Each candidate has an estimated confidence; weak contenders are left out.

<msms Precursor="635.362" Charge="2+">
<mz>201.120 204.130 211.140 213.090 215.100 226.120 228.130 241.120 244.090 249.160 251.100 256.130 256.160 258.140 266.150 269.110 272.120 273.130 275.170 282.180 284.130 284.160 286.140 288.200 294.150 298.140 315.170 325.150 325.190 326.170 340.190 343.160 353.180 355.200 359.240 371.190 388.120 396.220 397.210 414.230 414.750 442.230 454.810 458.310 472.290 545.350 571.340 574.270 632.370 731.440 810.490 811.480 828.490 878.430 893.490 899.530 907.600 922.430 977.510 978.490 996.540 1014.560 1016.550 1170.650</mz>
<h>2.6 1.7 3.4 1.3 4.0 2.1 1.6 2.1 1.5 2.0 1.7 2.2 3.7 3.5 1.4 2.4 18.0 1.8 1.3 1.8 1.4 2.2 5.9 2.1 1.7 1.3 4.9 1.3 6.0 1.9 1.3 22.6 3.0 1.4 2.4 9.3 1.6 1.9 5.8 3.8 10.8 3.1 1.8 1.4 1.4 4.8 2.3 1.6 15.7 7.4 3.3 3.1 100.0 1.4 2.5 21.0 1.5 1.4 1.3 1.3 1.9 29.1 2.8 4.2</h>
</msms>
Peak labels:
288.20,y2 +LR
359.24,y3 +A
458.31,y4 +V
545.35,y5 +S
632.37,y6 +S
731.44,y7 +V
828.49,y8 +P
414.75,y8++
899.53,y9 +A
1014.56,y10 +D
1170.65,y12 +GV
371.19,b4
442.23,b5 +A
810.49,y8-H2O
811.48,y8-NH3
996.54,y10-H2O
353.18,b4-H2O
266.15,int. PVS-H2O
284.16,int. PVS
286.14,int. VDA
343.16,int. GVDA
355.20,int. APVS
Call: VGVDAPVSSVALR (99%)
Mods: none | Theoretical neutral mass: 1268.7089 Da | Matched intensity: 70% | Bond coverage: 10 of 12 | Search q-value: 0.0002 | Precursor neutral mass: 1268.709 Da | Residues whose order the peaks leave open: G2-V3, L12-R13

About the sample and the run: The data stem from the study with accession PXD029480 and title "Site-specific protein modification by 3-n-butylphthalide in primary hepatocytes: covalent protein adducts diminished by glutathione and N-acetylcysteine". The biological source of the sample is Rattus norvegicus. The study compares the hepatotoxicity of 3-n-butylphthalide and its major metabolites in primary human and rat hepatocytes, and maps covalent protein adducts formed by the reactive metabolite 3-OH-NBP. It also tests whether glutathione or N-acetylcysteine reduces these adducts. The single deposited run appears to be a control sample from rat hepatocytes. Digest: trypsin. The instrument was Q Exactive HF-X.